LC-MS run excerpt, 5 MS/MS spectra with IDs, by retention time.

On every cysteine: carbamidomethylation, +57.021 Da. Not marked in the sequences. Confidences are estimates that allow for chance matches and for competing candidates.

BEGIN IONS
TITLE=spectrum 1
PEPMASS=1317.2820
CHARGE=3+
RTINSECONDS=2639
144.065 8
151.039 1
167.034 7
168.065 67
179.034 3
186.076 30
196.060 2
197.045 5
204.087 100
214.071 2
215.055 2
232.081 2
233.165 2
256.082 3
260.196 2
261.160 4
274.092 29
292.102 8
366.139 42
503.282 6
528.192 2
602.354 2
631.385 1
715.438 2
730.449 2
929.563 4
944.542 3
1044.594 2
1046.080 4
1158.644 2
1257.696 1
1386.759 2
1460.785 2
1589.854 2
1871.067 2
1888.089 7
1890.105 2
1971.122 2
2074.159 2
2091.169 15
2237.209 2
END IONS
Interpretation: IFLKEVN(+2059.73)DTLLVNELK via the M+2 peak - 0.90
Modifications: an N-glycan of composition HexNAc4Hex5Fuc1NeuAc1 on N7 | Backbone bonds with an ion: 10 of 15
Peak assignments: 144.065 [ox HexNAc fragment] | 168.065 [ox HexNAc-2H2O] | 186.076 [ox HexNAc-H2O] | 204.087 [ox HexNAc] | 233.165 [a(2)] | 260.196 [y(2)] | 261.160 [b(2)] | 274.092 [ox NeuAc-H2O] | 292.102 [ox NeuAc] | 366.139 [ox HexHexNAc] | 503.282 [y(4)] | 528.192 [ox Hex2HexNAc] | 602.354 [y(5)] | 631.385 [b(5)] | 715.438 [y(6)] | 730.449 [b(6)] | 929.563 [y(8)] | 944.542 [Y0(2+)] | 1044.594 [y(9)] | 1046.080 [Y1(2+)] | 1158.644 [y(10)] | 1257.696 [y(11)] | 1386.759 [y(12)] | 1888.089 [Y0] | 2091.169 [Y1] | 2237.209 [Y1+Fuc]

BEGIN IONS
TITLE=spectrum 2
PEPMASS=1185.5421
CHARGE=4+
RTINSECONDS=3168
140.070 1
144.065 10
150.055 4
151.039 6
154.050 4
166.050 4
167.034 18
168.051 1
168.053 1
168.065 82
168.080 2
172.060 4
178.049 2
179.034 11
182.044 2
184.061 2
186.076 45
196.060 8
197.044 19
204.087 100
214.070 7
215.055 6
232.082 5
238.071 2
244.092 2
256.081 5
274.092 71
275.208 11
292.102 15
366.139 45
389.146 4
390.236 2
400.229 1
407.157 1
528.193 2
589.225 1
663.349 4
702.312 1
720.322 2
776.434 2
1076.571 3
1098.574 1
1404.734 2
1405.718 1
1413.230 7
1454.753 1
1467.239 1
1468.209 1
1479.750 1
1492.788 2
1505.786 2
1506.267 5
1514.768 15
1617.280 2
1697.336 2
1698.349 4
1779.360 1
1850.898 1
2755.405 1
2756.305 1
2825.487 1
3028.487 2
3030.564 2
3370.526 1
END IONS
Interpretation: ENYAELLEDAFLKN(+1913.68)VTAQICIDKK - 0.90
Modifications: an N-glycan of composition HexNAc4Hex5NeuAc1 on N14 | Backbone bonds with an ion: 9 of 23
Peak assignments: 144.065 [ox HexNAc fragment] | 168.065 [ox HexNAc-2H2O] | 186.076 [ox HexNAc-H2O] | 204.087 [ox HexNAc] | 244.092 [b(2)] | 274.092 [ox NeuAc-H2O] | 275.208 [y(2)] | 292.102 [ox NeuAc] | 366.139 [ox HexHexNAc] | 389.146 [b(3)-H2O] | 390.236 [y(3)] | 407.157 [b(3)] | 528.193 [ox Hex2HexNAc] | 589.225 [b(5)-H2O] | 663.349 [y(5)] | 702.312 [b(6)-H2O] | 720.322 [b(6)] | 776.434 [y(6)] | 1076.571 [y(9)] | 1413.230 [Y0(2+)] | 1514.768 [Y1(2+)] | 1697.336 [Y3(2+)] | 1850.898 [b(16)] | 2825.487 [Y0] | 3028.487 [Y1]

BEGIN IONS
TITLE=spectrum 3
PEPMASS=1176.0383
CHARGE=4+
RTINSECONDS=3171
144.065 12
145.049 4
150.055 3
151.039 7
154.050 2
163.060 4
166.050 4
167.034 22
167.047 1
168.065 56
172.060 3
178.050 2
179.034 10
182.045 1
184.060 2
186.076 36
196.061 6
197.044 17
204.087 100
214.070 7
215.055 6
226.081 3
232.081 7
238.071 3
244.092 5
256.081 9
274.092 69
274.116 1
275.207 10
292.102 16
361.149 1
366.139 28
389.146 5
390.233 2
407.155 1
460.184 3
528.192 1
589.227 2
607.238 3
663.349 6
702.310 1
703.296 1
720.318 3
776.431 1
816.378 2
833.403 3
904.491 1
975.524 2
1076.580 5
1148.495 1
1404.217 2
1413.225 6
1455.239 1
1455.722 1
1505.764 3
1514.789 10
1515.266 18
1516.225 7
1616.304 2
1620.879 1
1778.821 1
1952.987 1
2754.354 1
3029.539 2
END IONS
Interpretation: ENYAELLEDAFLKNVTAQICIDKK with an N-glycan of about 1874 Da, composition not settled, taking the precursor as the M+2 isotope peak - 0.90
Peak assignments: 144.065 [ox HexNAc fragment] | 168.065 [ox HexNAc-2H2O] | 186.076 [ox HexNAc-H2O] | 204.087 [ox HexNAc] | 226.081 [b(2)-H2O] | 244.092 [b(2)] | 275.207 [y(2)] | 366.139 [ox HexHexNAc] | 389.146 [b(3)-H2O] | 390.233 [y(3)] | 407.155 [b(3)] | 460.184 [b(4)-H2O] | 528.192 [ox Hex2HexNAc] | 589.227 [b(5)-H2O] | 607.238 [b(5)] | 663.349 [y(5)] | 702.310 [b(6)-H2O] | 703.296 [b(6)-NH3] | 720.318 [b(6)] | 776.431 [y(6)] | 816.378 [b(7)-NH3] | 833.403 [b(7)] | 904.491 [y(7)] | 975.524 [y(8)] | 1076.580 [y(9)] | 1413.225 [Y0(2+)] | 1616.304 [Y2(2+)]

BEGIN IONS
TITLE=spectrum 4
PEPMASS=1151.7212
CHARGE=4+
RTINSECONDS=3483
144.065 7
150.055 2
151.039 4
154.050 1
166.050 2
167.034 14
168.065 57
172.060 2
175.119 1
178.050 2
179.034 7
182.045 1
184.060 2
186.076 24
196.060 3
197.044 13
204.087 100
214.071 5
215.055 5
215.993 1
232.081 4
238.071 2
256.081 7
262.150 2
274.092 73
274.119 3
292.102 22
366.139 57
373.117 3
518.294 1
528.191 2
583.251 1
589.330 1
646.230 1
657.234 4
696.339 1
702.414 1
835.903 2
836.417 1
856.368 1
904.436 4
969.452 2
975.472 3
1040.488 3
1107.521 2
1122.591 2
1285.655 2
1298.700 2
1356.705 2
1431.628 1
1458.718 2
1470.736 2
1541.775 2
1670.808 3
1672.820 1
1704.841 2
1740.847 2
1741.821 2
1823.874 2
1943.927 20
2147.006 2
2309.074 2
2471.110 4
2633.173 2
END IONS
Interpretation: LCPDCPLLAPLN(+2861.00)DSR via the M+2 peak - 0.90
Modifications: an N-glycan of composition HexNAc5Hex6NeuAc3 on N12 | Backbone bonds with an ion: 7 of 14
Peak assignments: 144.065 [ox HexNAc fragment] | 168.065 [ox HexNAc-2H2O] | 175.119 [y(1)] | 186.076 [ox HexNAc-H2O] | 204.087 [ox HexNAc] | 262.150 [y(2)] | 274.092 [ox NeuAc-H2O] | 274.119 [b(2)] | 292.102 [ox NeuAc] | 366.139 [ox HexHexNAc] | 373.117 [int. CPD] | 528.191 [ox Hex2HexNAc] | 583.251 [int. PDCPL] | 646.230 [b(5)] | 657.234 [ox HexHexNAcNeuAc] | 696.339 [int. PDCPLL] | 856.368 [b(7)] | 969.452 [b(8)] | 1040.488 [b(9)] | 1740.847 [Y0] | 1943.927 [Y1] | 2147.006 [Y2] | 2471.110 [Y4] | 2633.173 [Y5]

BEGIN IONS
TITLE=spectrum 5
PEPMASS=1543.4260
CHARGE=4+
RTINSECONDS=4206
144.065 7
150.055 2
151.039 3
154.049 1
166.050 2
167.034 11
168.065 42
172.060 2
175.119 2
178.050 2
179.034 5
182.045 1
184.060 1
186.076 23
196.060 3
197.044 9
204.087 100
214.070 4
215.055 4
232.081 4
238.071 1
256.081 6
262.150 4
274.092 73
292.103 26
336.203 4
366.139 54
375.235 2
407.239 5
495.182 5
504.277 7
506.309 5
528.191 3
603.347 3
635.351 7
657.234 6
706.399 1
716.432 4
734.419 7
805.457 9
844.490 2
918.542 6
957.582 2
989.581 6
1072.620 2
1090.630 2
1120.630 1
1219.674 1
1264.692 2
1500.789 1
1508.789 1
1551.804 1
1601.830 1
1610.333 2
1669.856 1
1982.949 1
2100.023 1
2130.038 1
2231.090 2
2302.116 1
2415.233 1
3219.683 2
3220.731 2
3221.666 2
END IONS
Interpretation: VVHAVEVALATFNAESN(+3152.10)GSYLQLVEISR via the M+2 peak - 0.90
Modifications: an N-glycan of composition HexNAc5Hex6NeuAc4 on N17 | Backbone bonds with an ion: 20 of 27
Peak assignments: 144.065 [ox HexNAc fragment] | 168.065 [ox HexNAc-2H2O] | 175.119 [y(1)] | 186.076 [ox HexNAc-H2O] | 204.087 [ox HexNAc] | 262.150 [y(2)] | 274.092 [ox NeuAc-H2O] | 292.103 [ox NeuAc] | 336.203 [b(3)] | 366.139 [ox HexHexNAc] | 375.235 [y(3)] | 407.239 [b(4)] | 504.277 [y(4)] | 506.309 [b(5)] | 528.191 [ox Hex2HexNAc] | 603.347 [y(5)] | 635.351 [b(6)] | 657.234 [ox HexHexNAcNeuAc] | 716.432 [y(6)] | 734.419 [b(7)] | 805.457 [b(8)] | 844.490 [y(7)] | 918.542 [b(9)] | 957.582 [y(8)] | 989.581 [b(10)] | 1072.620 [b(11)-H2O] | 1090.630 [b(11)] | 1120.630 [y(9)] | 1219.674 [b(12)-H2O] | 1264.692 [y(11)] | 1508.789 [Y0(2+)] | 1551.804 [b(15)] | 1610.333 [Y1(2+)] | 3219.683 [Y1]

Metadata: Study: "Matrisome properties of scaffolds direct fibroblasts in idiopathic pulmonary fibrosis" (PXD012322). The sample material stems from Homo sapiens. Lyophilized scaffold slices homogenized in 8 M urea, reduced, alkylated, trypsin digested, desalted on C18 or SOLA-SPE; 1 µg peptides on 25 cm EASY-spray column, EASY-nLC 1000, 60 min gradient, Q Exactive Plus top-15 DDA. Enzymatic digestion was performed using trypsin. Method used for fragmentation: HCD.